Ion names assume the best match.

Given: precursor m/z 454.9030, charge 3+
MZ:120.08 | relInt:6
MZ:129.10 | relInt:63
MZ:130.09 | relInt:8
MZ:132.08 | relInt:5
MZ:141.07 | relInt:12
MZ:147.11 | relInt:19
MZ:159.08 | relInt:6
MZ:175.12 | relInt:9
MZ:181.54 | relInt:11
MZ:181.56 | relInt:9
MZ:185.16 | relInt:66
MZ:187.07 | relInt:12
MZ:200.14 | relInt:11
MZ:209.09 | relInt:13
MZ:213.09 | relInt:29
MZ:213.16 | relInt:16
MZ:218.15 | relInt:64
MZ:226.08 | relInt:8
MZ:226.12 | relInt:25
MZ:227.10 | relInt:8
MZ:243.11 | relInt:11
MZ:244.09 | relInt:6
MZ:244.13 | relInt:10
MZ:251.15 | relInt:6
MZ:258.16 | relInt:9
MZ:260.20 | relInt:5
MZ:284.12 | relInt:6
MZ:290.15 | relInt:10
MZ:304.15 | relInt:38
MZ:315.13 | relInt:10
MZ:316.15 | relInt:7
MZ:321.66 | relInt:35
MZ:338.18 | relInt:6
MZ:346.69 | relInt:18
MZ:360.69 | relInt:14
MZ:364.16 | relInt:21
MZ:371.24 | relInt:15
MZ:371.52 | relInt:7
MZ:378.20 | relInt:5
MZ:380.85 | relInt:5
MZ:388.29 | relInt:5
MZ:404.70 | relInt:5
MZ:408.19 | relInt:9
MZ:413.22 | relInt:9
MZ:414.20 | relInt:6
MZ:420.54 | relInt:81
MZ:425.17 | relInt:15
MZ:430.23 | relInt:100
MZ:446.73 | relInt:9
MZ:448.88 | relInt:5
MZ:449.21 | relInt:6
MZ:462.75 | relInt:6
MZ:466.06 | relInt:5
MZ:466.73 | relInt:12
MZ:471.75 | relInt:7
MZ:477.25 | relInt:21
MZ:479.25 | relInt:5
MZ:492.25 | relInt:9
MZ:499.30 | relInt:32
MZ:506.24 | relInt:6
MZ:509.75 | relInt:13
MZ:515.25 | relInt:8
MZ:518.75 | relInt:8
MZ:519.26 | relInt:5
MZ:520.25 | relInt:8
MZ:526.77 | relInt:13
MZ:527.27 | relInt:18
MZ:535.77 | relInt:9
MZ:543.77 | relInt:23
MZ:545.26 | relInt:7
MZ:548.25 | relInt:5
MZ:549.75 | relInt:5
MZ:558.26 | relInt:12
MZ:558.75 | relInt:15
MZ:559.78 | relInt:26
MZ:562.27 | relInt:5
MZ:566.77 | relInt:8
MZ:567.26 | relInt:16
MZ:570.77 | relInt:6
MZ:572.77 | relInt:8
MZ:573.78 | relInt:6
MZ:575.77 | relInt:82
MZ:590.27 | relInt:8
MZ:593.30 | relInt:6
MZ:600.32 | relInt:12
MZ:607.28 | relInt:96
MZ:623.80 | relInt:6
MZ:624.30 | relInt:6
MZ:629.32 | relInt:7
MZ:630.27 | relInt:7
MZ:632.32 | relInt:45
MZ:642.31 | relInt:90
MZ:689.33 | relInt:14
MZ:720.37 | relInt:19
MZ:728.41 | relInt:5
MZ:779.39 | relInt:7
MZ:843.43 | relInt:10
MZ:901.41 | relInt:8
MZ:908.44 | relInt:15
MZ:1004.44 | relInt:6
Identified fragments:
mz,ion
147.11,y1
260.20,y2
388.29,y3
779.39,y6
908.44,y7
518.75,y8++
575.77,y9++
632.32,y10++
213.16,b2
129.10,y1-H2O
130.09,y1-NH3
509.75,y8-H2O++
543.77,y9-CH4SO++
566.77,y9-H2O++
567.26,y9-NH3++
600.32,y10-CH4SO++
623.80,y10-NH3++
185.16,a2
624.30,y10-NH3++ M+1
Sequence: VLNQEEM(ox)DKIK
Assignment confidence: high, 99%
Next best: none close
Share of listed intensity explained: 25%; Backbone bonds with an ion: 8 of 10; Protein: Caspase-1 (Casp1, P29452); Residues: 34-44; Taxon: Mus musculus

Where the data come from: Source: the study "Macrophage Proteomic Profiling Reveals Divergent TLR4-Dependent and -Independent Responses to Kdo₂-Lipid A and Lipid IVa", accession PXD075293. Sample source (organism): Mus musculus. Cleaved with trypsin. The spectra come from LTQ Orbitrap Elite, and fragmentation was by HCD.